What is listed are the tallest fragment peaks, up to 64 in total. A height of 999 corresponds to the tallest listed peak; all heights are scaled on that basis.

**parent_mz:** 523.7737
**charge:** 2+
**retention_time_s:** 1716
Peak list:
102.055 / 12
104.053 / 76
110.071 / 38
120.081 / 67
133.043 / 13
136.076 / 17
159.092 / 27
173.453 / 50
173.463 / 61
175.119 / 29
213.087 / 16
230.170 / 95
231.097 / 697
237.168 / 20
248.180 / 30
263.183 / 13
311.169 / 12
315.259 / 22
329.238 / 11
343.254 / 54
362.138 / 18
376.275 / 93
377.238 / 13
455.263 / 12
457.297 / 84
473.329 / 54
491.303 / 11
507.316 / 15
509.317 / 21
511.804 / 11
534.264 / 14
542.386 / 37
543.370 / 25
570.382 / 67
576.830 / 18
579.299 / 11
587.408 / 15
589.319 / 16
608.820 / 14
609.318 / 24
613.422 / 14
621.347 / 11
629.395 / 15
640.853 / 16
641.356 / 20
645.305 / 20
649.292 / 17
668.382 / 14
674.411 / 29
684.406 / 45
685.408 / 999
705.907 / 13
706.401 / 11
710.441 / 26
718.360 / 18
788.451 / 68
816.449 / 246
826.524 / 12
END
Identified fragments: 104.05: imm. M, 213.09: y2-H2O, 230.17: tag ion, 231.10: y2, 315.26: a1, 343.25: b1, 362.14: y3, 457.30: b2, 542.39: a3, 570.38: b3, 668.38: b4-NH3, 685.41: b4, 788.45: a5, 816.45: b5
Ranked matches:
1. [+229.1629]-LNIDMPD, 0.80

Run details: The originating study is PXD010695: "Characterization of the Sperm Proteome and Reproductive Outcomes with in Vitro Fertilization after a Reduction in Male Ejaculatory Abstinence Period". This one is from Homo sapiens. Recorded for this sample: material: sperm from semen; clinical group: normal. Enzyme used for proteolysis: trypsin. The instrument in this experiment was Orbitrap Fusion; ions were fragmented by HCD.